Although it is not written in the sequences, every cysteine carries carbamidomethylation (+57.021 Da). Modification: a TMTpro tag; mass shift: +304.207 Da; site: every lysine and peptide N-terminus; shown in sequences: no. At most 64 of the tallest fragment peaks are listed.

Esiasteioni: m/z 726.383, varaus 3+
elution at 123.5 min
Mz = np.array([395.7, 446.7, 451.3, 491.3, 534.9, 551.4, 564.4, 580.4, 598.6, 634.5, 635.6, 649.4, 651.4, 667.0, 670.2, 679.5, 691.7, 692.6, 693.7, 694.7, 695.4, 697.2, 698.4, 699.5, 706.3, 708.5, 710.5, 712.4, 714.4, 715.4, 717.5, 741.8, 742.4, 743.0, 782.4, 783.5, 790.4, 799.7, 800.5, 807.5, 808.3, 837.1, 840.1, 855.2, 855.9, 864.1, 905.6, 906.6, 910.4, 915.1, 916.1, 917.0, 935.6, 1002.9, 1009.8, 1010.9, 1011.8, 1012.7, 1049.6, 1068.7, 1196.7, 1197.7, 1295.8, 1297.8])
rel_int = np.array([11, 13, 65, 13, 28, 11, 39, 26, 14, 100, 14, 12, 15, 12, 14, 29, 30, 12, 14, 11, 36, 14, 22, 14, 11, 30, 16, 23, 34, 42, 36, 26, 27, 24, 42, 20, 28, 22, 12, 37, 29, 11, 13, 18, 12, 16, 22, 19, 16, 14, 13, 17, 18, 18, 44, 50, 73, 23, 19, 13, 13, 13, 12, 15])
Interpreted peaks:
- y1, 451.3
- y6^2, 491.3
- b6^2, 534.9
- b2, 564.4
- y2, 580.4
- b8^2, 634.5
- a3, 649.4
- y3, 695.4
- b9^2, 698.4
- y4, 782.4
- y4 M+1, 783.5
- b4 or b11-H2O^2, 790.4
- b11^2, 799.7
- y11^2, 807.5
- b12-H2O^2, 855.2
- b12^2, 864.1
- b5, 905.6
- y5, 910.4
- b6, 1068.7
- b7, 1196.7
Sequence: MQLLDYQAQSDEK
Conf.: 99%
Alternatives: none
PTMs: only the fixed ones; Molecular formula: C82[13C]14H155N19[15N]4O31S; Calculated mass: 2176.1331 Da; Explained intensity: 39%; Protein's organism: Homo sapiens

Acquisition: The analysed material came from Homo sapiens. Conditions of this sample: strain: HEK293A; material: cells; extract: streptavidin pulldown of biotinylated proteins; multiplexed conditions: Galphaq(Q209L)-TurboID, Galphaq(wild type)-TurboID, TurboID-CaaX control. For digestion, trypsin was used. MS/MS on Orbitrap Fusion, fragmentation by CID. Expect fragment mass errors of up to 0.5 m/z.